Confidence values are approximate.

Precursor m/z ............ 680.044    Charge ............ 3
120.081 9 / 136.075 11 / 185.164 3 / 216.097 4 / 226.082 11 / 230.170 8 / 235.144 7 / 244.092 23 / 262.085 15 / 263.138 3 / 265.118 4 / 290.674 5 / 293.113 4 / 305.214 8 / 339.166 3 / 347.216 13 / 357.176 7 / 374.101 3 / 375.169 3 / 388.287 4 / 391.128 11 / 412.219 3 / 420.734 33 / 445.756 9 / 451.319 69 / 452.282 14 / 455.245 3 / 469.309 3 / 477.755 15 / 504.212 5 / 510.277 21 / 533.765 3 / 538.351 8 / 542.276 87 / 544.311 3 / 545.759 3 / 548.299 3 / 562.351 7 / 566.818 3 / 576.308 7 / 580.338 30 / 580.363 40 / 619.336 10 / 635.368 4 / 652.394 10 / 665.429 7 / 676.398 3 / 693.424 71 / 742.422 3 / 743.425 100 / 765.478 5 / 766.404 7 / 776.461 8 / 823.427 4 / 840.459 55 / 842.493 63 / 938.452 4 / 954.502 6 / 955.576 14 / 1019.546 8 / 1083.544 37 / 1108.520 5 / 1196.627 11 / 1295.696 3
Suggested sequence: (+304.21)-FQIM(+15.99)NEIVYEK(+304.21)
Probability correct: 99%
Alternatives: none found
Molecular formula: C81[13C]14H150N16[15N]4O26S
Monoisotopic mass: 2037.1102 Da
Share of listed intensity explained: 70%
Protein match: U5 small nuclear ribonucleoprotein 200 kDa helicase (SNRNP200, O75643)
Protein positions: 701-711
Protein's organism: Homo sapiens
Precursor neutral mass: 2037.110 Da
Annotation: 120.081 immonium F, 136.075 immonium Y, 216.097 internal-NE-CO, 226.082 internal-NE-H2O, 235.144 internal-VY-CO, 244.092 internal-NE, 262.085 internal-M(+15.99)N, 263.138 internal-VY, 265.118 internal-YE-CO, 293.113 internal-YE, 305.214 whole tag, 339.166 internal-NEI-H2O, 357.176 internal-NEI, 375.169 internal-IM(+15.99)N, 391.128 internal-M(+15.99)NE, 451.319 y(1), 452.282 b(1), 504.212 internal-IM(+15.99)NE, 562.351 y(2)-H2O, 580.338 b(2), 580.363 y(2), 665.429 a(3), 676.398 b(3)-NH3, 693.424 b(3), 743.425 y(3), 776.461 b(4)-CH4SO, 823.427 b(4)-NH3, 840.459 b(4), 842.493 y(4), 954.502 b(5), 955.576 y(5), 1019.546 b(6)-CH4SO, 1083.544 b(6), 1196.627 b(7), 1295.696 b(8)
Probable second peptide in the scan: (+304.21)-AGDAFGDTSFLNSK(+304.21), charge 3, m/z 680.03; its peaks: 538.351 y(2), 548.299 b(3), 619.336 b(4), 652.394 y(3), 765.478 y(4), 766.404 b(5), 938.452 b(7)

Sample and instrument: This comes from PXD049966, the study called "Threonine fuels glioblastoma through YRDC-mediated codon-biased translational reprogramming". Sampled organism(s): Homo sapiens. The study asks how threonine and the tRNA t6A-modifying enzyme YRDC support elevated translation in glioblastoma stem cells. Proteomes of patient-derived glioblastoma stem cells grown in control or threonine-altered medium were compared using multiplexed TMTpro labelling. The digestion used trypsin. Fragmentation by HCD; spectra measured on Orbitrap Fusion Lumos.